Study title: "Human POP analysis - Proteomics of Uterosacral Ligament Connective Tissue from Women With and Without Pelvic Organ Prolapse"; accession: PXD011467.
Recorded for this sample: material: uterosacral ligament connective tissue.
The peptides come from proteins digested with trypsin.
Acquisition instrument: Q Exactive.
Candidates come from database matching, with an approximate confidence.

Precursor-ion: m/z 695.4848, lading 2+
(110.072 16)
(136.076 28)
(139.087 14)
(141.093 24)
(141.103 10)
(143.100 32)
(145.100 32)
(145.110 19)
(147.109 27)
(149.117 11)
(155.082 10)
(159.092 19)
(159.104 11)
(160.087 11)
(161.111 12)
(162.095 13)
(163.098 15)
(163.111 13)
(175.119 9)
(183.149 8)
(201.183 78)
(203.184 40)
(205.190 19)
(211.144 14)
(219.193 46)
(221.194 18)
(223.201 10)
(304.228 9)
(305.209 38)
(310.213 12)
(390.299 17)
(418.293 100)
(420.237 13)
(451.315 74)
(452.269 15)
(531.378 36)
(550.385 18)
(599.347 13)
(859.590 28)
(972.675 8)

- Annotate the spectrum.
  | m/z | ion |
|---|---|
| 418.293 | b1 |
| 451.315 | y1 |
| 305.209 | whole tag |
| 531.378 | b2 |
| 859.590 | y5 |
| 550.385 | y2 |
| 390.299 | a1 |
| 310.213 | internal PLV |
| 972.675 | y6 |

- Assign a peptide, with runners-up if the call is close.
  [iTRAQ8plex]-IIPLVVK[iTRAQ8plex]
Confidence: 0.85

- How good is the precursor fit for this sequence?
  Calculation gives m/z 695.4863, hence an error of -2.1 ppm.

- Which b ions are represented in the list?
  b1 and b2.